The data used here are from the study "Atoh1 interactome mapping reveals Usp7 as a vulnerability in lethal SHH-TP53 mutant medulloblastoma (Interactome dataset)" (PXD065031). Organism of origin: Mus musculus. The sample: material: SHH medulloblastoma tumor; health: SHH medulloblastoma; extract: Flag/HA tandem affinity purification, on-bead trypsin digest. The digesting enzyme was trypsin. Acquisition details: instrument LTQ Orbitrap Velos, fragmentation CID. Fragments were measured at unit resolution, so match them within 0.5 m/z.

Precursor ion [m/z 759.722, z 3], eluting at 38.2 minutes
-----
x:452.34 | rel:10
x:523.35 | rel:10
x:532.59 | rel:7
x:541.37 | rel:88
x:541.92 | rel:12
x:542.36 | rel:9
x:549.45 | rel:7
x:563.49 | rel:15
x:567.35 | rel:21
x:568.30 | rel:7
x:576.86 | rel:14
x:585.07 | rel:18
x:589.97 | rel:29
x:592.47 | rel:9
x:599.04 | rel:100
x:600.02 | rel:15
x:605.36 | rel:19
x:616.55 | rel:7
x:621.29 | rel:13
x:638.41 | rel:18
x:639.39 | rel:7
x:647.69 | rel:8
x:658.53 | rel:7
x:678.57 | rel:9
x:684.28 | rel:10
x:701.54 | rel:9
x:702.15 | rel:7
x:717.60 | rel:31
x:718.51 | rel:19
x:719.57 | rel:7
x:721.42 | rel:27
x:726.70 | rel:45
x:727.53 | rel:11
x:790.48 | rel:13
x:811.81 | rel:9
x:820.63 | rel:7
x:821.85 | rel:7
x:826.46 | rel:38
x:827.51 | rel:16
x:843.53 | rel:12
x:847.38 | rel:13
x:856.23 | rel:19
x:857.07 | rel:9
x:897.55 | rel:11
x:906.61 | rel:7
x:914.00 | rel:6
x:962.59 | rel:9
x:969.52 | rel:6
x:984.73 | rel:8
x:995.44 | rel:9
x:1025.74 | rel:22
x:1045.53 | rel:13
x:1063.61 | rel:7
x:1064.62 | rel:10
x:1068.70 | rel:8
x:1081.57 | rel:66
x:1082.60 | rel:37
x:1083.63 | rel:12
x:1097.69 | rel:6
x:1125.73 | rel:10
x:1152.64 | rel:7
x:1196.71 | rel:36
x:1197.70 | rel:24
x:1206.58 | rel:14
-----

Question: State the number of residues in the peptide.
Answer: Its length is 22 residues.

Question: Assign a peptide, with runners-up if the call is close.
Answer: KVPPGLPSSVYAPSASTADYNR
Probability: 99%

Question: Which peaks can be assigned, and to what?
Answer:
- 452.34: y3
- 541.37: y10²⁺
- 563.49: b11²⁺
- 567.35: y4
- 568.30: y4 13C
- 576.86: y11²⁺
- 589.97: b12-H2O²⁺
- 592.47: b6
- 599.04: b12²⁺
- 621.29: y5-NH3
- 638.41: y5
- 639.39: y5 13C
- 647.69: b13²⁺
- 658.53: y12²⁺
- 717.60: b15-H2O²⁺
- 721.42: y6-H2O
- 726.70: b15²⁺
- 820.63: b17²⁺
- 826.46: y7
- 827.51: y7 13C
- 843.53: y16²⁺
- 856.23: b18²⁺
- 897.55: y8
- 962.59: b10
- 1025.74: y20²⁺
- 1063.61: y10-H2O
- 1081.57: y10
- 1082.60: y10 13C
- 1125.73: b11
- 1152.64: y11
- 1196.71: b12
- 1197.70: b12 13C